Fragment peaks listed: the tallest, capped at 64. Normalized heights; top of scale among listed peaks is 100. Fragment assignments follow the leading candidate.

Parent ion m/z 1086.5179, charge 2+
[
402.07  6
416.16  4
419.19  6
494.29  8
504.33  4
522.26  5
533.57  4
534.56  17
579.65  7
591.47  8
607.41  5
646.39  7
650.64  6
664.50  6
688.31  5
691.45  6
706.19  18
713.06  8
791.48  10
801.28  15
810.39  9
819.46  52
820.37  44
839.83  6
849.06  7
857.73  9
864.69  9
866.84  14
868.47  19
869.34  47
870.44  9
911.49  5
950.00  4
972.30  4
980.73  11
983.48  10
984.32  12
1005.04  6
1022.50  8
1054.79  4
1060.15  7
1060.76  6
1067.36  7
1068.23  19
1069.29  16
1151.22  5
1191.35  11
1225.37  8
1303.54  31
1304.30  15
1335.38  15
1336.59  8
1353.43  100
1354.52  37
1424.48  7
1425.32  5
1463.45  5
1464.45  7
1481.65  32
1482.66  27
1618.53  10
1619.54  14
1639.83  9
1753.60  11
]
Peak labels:
* 419.19 = y4
* 869.34 = y8
* 984.32 = y9 +N[Deamidated]
* 1353.43 = y13
* 1424.48 = y14 +A
* 1481.65 = y15 +G
* 1618.53 = y16 +H
* 866.84 = y17²⁺ +L
* 980.73 = y19²⁺ +ID
* 691.45 = b6
* 819.46 = b8 +GA
* 1060.76 = b11 +PGS
* 1303.54 = b13 +QN[Deamidated]
* 1753.60 = b17
* 402.07 = y4-NH3
* 1335.38 = y13-H2O
* 1463.45 = y15-H2O
* 1464.45 = y15-NH3
* 801.28 = b8-H2O
* 791.48 = a8
* 870.44 = y8 isotope
* 1354.52 = y13 isotope
* 1425.32 = y14 isotope
* 1482.66 = y15 isotope
Suggested sequence: VIIDLHGAPGSQN[Deamidated]GYDN[Deamidated]SGQK
Posterior probability: 55%
Other possibilities: VIIDLHGAPGSQ[Deamidated]N[Deamidated]GYDNSGQK (confidence 35%); VIIDLHGAPGSQN[Deamidated]GYDNSGQ[Deamidated]K (confidence 10%)
Localization is not certain.
Precursor neutral mass: 2171.021 Da

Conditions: Sample from Serendipita vermifera MAFF 305830. The study characterises how two endomycorrhizal Serendipitaceae fungi, Serendipita vermifera and Serendipita bescii, respond at the protein level to nitrogen or phosphorus starvation in vitro. Each fungus was grown in control, nitrogen-starved and phosphorus-starved conditions in biological triplicate, and the culture supernatant proteome was profiled, mostly with duplicate injections. Sample conditions: method: 2D LC-MS/MS, LTQ Orbitrap. The digestion used trypsin. Expect fragment mass errors of up to 0.5 m/z.